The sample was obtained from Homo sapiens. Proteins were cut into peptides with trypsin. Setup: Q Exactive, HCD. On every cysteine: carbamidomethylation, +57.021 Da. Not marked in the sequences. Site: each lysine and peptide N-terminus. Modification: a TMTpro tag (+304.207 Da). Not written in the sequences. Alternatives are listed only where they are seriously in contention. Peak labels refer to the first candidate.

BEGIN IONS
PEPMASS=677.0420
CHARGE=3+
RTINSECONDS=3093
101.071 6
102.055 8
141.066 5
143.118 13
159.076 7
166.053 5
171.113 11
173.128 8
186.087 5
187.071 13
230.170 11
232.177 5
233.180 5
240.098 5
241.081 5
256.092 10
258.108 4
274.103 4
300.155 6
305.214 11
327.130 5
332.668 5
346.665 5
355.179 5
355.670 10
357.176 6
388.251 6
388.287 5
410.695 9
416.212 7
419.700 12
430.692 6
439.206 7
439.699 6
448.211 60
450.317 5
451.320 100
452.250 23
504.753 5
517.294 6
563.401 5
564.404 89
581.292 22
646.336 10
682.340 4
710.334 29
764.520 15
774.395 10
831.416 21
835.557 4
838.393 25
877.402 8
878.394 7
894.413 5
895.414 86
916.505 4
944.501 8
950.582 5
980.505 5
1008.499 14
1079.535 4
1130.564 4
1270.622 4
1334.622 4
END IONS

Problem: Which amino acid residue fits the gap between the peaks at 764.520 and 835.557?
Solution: The gap amounts to 71.037; the matching residue is alanine (A) at residue mass 71.037.

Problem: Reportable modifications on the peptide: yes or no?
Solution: Yes. Present: oxidation on M1.

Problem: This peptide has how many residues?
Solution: Its length is 13 residues.

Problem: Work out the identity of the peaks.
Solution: 101.071 [immonium Q] | 102.055 [immonium E] | 141.066 [AS-H2O internal] | 143.118 [GL-CO internal] | 159.076 [AS internal] | 171.113 [GL internal] | 186.087 [QG internal] | 187.071 [AD internal] | 240.098 [EQ-H2O internal] | 256.092 [DAS-H2O internal] | 258.108 [EQ internal] | 274.103 [DAS internal] | 300.155 [LAD internal] | 305.214 [tag ion] | 357.176 [GLAD internal] | 451.320 [y1] | 452.250 [b1] | 517.294 [b2-CH4SO] | 564.404 [y2] | 581.292 [b2] | 646.336 [b3-CH4SO] | 682.340 [a3] | 710.334 [b3] | 764.520 [y4] | 774.395 [b4-CH4SO] | 831.416 [b5-CH4SO] | 835.557 [y5] | 838.393 [b4] | 877.402 [b5-H2O] | 878.394 [b5-NH3] | 895.414 [b5] | 944.501 [b6-CH4SO] | 950.582 [y6] | 980.505 [a6] | 1008.499 [b6] | 1079.535 [b7] | 1130.564 [b8-CH4SO] | 1334.622 [b10-H2O]

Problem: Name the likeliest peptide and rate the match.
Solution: M[Oxidation]EEQGLADASLLK (0.99)

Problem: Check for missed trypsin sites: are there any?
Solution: None present.

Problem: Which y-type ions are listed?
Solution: y1, y2, y4, y5 and y6.